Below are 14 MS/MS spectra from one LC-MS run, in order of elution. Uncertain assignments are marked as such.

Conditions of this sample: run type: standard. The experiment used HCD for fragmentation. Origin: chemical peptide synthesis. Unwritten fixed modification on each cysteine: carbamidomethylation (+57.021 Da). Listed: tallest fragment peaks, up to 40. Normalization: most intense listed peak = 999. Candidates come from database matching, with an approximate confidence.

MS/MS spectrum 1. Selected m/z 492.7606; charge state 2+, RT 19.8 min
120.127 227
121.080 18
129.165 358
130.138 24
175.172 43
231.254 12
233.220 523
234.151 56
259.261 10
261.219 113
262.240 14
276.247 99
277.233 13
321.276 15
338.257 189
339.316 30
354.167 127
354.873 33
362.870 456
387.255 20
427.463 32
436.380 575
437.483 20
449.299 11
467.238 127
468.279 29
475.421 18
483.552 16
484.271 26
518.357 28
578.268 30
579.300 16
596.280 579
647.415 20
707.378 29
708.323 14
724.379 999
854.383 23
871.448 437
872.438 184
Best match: IFKEEYR (0.60); something unlisted (0.40)
Fragment ions:
ion	m/z
y6	871.448
y5-NH3++	354.167
y4-H2O	578.268

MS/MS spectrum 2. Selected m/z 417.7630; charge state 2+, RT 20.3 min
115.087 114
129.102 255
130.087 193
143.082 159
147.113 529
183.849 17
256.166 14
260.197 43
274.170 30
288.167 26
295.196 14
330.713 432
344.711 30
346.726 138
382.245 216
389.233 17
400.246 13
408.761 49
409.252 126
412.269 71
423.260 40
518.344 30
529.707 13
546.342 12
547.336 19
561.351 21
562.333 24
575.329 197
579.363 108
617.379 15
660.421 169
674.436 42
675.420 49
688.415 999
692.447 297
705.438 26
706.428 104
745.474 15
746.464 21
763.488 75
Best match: AAIRYIK (0.99)
Molecular formula: C39H67N11O9 | Order not fixed by the main ion series: none
Fragment ions:
ion	m/z
b6	688.415
y1	147.113
y5	692.447
y1-H2O	129.102
y6++	382.245
b5	575.329
y1-NH3	130.087
a6	660.421
b2	143.082
y5++	346.726
parent-NH3++	409.252
a2	115.087
y4	579.363
y6	763.488
b4	412.269
y5-NH3	675.420
parent-H2O++	408.761
y2	260.197
y3	423.260
b6++	344.711
b5++	288.167
y4-NH3	562.333
y6-NH3	746.464
y4-H2O	561.351
a5	547.336
b3	256.166
internal IRYI	546.342

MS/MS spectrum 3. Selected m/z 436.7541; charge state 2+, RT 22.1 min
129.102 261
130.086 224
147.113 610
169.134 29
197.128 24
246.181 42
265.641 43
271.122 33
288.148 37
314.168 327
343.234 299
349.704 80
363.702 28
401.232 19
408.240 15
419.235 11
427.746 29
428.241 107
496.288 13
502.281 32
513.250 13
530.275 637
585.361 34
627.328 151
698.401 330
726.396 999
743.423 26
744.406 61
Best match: MRLEPVK (0.98)
Molecular formula: C38H69N11O10S | Order not fixed by the main ion series: M1-R2
Fragment ions:
ion	m/z
b6	726.396
b4	530.275
y1	147.113
a6	698.401
b5++	314.168
y3	343.234
y1-H2O	129.102
y1-NH3	130.086
b5	627.328
parent-NH3++	428.241
b4++	265.641
y2	246.181
b2	288.148
y5	585.361
b2-NH3	271.122
a4	502.281
internal PV-CO	169.134
parent-H2O++	427.746
b6++	363.702
internal PV	197.128
b3	401.232
b4-NH3	513.250
internal RLEP	496.288

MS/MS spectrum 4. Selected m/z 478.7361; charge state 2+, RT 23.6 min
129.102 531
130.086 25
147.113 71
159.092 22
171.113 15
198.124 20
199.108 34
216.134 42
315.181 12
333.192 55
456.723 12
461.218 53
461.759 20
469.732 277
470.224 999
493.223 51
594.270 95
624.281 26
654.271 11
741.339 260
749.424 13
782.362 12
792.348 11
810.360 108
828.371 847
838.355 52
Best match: KSFTCWK (0.99)
Molecular formula: C44H65N11O11S | Order not fixed by the main ion series: none
Fragment ions:
ion	m/z
parent-NH3++	470.224
y6	828.371
y1-H2O	129.102
parent-H2O++	469.732
y5	741.339
b6	810.360
y4	594.270
y1	147.113
y2	333.192
y3	493.223
b2	216.134
b2-NH3	199.108
b5	624.281
y1-NH3	130.086
imm(W)	159.092
b2-H2O	198.124
y2-H2O	315.181
a6	782.362
b6-H2O	792.348

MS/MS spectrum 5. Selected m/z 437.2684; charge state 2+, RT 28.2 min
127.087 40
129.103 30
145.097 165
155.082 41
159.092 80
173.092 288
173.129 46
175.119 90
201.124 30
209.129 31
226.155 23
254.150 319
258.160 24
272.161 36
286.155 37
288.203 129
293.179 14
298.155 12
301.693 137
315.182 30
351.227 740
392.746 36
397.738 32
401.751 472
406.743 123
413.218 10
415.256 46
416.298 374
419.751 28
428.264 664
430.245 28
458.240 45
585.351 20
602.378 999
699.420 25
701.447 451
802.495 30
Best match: ATVWKLR (0.99)
Molecular formula: C41H68N12O9 | Order not fixed by the main ion series: none
Fragment ions:
ion	m/z
y4	602.378
y5++	351.227
parent-H2O++	428.264
y6++	401.751
y5	701.447
y3	416.298
b3-H2O	254.150
b2	173.092
a2	145.097
y4++	301.693
y2	288.203
y1	175.119
imm(W)	159.092
internal TV-CO	173.129
b4	458.240
b2-H2O	155.082
internal VW	286.155
y6-H2O++	392.746
b3	272.161
internal WK	315.182
internal TV	201.124
y6	802.495
a4	430.245
b6	699.420
internal VW-CO	258.160
y4-NH3	585.351
y4-NH3++	293.179

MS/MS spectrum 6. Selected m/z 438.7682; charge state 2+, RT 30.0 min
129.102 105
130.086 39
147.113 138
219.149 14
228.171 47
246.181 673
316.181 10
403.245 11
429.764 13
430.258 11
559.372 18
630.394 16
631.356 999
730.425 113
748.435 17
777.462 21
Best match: VFRIDVK (0.99)
Molecular formula: C41H69N11O10 | Order not fixed by the main ion series: I4-D5
Fragment ions:
ion	m/z
b5	631.356
y2	246.181
y1	147.113
b6	730.425
y1-H2O	129.102
y2-H2O	228.171
y1-NH3	130.086
y6	777.462
y5	630.394
a2	219.149
parent-H2O++	429.764
b3	403.245
parent-NH3++	430.258
b5++	316.181

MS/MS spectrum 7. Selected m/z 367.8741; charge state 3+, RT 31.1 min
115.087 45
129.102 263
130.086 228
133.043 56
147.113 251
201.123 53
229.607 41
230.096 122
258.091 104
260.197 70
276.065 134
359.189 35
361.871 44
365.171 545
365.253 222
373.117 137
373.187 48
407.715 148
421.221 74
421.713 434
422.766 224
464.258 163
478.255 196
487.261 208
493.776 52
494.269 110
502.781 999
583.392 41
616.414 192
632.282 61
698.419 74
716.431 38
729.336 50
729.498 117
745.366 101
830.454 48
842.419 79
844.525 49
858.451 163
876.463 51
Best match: PCDISRILK (0.99)
Molecular formula: C47H84N14O14S | Order not fixed by the main ion series: S5-R6
Fragment ions:
ion	m/z
y8++	502.781
b6++	365.171
b7++	421.713
y1-H2O	129.102
y1	147.113
y1-NH3	130.086
y7++	422.766
y6++	365.253
b8++	478.255
y5	616.414
b3	373.117
internal CD	276.065
a2	230.096
y6	729.498
y8-NH3++	494.269
b2	258.091
b7	842.419
y2	260.197
imm(C(cam))	133.043
internal IS	201.123
y8-H2O++	493.776
b6	729.336
y7	844.525
parent-H2O+++	361.871

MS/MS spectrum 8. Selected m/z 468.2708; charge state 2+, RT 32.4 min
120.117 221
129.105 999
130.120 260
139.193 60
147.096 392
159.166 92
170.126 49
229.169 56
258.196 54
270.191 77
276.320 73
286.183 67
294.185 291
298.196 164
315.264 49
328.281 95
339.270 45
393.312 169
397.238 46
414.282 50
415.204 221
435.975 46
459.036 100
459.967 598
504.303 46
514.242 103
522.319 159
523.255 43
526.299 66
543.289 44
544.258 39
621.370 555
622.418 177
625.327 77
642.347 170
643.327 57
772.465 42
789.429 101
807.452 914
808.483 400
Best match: KWVEVFK (0.95)
Molecular formula: C47H70N10O10 | Order not fixed by the main ion series: V3-V5
Fragment ions:
ion	m/z
y1-H2O	129.105
y6	807.452
y5	621.370
y2	294.185
internal WVE	415.204
b6	789.429

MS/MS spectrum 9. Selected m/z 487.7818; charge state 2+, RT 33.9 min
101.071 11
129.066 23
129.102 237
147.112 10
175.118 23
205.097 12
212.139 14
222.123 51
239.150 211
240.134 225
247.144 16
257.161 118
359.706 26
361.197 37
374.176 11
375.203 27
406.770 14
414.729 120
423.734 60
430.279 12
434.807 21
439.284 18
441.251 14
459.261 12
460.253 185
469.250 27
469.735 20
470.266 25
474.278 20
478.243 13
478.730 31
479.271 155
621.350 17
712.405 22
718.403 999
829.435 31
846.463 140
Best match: KQPFLWR (0.99)
Molecular formula: C48H71N13O9 | Order not fixed by the main ion series: none
Fragment ions:
ion	m/z
y5	718.403
b2-NH3	240.134
b2-H2O	239.150
parent-NH3++	479.271
y6	846.463
b2	257.161
y6++	423.734
y2	361.197
y6-NH3	829.435
y5++	359.706
y1	175.118
y3	474.278
y4	621.350
imm(Q)	101.071

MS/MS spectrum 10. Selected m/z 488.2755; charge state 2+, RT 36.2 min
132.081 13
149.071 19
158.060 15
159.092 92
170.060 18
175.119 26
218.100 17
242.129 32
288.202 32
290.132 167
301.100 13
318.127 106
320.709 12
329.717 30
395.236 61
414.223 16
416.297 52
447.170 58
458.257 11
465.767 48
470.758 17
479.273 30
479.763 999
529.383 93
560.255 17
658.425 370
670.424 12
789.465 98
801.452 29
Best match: WMEIKIR (0.99)
Molecular formula: C45H74N12O10S | Order not fixed by the main ion series: none
Fragment ions:
ion	m/z
parent-NH3++	479.763
y5	658.425
a2	290.132
b2	318.127
y6	789.465
y4	529.383
imm(W)	159.092
y6++	395.236
b3	447.170
y3	416.297
y2	288.202
parent-H2O++	479.273
y5++	329.717
y1	175.119
b4	560.255
y5-H2O++	320.709

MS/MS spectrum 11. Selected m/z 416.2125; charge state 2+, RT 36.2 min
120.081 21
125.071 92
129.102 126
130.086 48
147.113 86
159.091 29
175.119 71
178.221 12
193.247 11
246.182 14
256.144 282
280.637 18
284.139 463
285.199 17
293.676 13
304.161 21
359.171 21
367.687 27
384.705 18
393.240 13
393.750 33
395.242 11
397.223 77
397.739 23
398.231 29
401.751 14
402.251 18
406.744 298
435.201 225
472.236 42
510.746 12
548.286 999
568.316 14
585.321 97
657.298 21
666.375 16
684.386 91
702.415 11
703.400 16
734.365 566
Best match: PWLMER (0.98)
Molecular formula: C38H58N10O9S | Order not fixed by the main ion series: none
Fragment ions:
ion	m/z
y4	548.286
y5	734.365
b2	284.139
a2	256.144
y3	435.201
b3	397.223
y1	175.119
imm(W)	159.091
y5++	367.687
y5-NH3++	359.171
y2	304.161

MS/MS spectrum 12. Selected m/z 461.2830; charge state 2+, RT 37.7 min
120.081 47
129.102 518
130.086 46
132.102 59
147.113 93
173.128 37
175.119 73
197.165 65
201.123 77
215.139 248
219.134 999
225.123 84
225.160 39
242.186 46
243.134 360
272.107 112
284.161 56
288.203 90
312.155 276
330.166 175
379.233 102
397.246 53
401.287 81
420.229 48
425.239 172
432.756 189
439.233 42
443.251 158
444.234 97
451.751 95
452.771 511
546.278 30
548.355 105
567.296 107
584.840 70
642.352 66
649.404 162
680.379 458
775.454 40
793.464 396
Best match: KLLFCIK (0.99)
Molecular formula: C44H76N10O9S | Order not fixed by the main ion series: C5-I6
Fragment ions:
ion	m/z
y1-H2O	129.102
parent-NH3++	452.771
y5	680.379
y6	793.464
y4	567.296
y1	147.113
y3	420.229
imm(F)	120.081
y1-NH3	130.086
b2	242.186
b6	775.454
b2-NH3	225.160

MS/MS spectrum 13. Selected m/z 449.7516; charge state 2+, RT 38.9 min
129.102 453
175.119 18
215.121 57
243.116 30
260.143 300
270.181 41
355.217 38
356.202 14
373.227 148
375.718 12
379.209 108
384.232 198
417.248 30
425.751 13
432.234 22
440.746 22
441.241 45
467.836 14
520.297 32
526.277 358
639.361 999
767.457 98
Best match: MKLFGFR (0.99)
Molecular formula: C43H67N11O8S | Order not fixed by the main ion series: G5-F6
Fragment ions:
ion	m/z
y5	639.361
y4	526.277
b2	260.143
y6++	384.232
b3	373.227
y3	379.209
y6	767.457
parent-NH3++	441.241
b3-H2O	355.217
b4	520.297
b2-NH3	243.116
parent-H2O++	440.746
y1	175.119
b3-NH3	356.202
y6-NH3++	375.718

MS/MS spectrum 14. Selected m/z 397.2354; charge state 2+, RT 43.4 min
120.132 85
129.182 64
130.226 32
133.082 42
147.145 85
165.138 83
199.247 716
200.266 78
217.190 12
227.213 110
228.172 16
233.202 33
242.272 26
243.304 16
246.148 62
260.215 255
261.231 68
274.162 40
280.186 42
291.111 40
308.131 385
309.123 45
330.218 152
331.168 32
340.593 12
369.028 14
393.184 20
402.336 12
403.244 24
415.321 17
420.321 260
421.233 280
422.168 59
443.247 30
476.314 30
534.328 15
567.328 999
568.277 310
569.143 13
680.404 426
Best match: LLFCIK (0.60); something unlisted (0.40)
Fragment ions: none